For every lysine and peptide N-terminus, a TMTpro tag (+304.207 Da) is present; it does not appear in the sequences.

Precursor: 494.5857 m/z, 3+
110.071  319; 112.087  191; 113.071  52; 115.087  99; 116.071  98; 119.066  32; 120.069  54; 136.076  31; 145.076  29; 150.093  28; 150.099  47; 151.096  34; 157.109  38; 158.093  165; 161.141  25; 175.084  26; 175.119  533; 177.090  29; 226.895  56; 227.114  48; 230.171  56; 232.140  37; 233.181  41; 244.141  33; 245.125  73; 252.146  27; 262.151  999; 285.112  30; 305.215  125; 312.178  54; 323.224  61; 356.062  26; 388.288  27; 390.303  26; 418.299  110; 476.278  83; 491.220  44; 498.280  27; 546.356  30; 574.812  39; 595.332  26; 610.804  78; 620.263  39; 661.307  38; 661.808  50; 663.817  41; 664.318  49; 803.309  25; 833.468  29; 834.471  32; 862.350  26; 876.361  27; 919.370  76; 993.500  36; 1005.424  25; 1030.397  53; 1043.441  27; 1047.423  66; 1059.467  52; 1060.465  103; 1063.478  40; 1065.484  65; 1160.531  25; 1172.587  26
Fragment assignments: [(112.087, "Imm-R-NH3"), (157.109, "y(1)-H2O"), (158.093, "y(1)-NH3"), (175.119, "y(1)"), (244.141, "y(2)-H2O"), (245.125, "y(2)-NH3"), (262.151, "y(2)"), (305.215, "intact tag"), (390.303, "a(1)"), (418.299, "b(1)"), (491.220, "y(4)"), (546.356, "b(2)"), (610.804, "b(8)²⁺"), (620.263, "y(5)"), (862.350, "y(7)-NH3"), (919.370, "y(8)-NH3"), (1047.423, "y(9)-NH3")]
Best hit: LQGCRENDSR
P(correct): 99%
Also possible: none
Modified residues: only the fixed ones
Formula: C52[13C]7H101N19[15N]2O21S
Cleavages seen: 6 of 9
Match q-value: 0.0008
Source protein: Polypeptide N-acetylgalactosaminyltransferase 2 (GALNT2, Q10471)
Precursor neutral mass: 1480.735 Da

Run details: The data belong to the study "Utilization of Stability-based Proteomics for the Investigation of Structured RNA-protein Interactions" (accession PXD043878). The sample was obtained from Homo sapiens. Experimental condition: strain: LNCaP; material: nuclear lysate. Cleavage enzyme: trypsin. MS2 spectra: HCD, acquired on Orbitrap Exploris 480.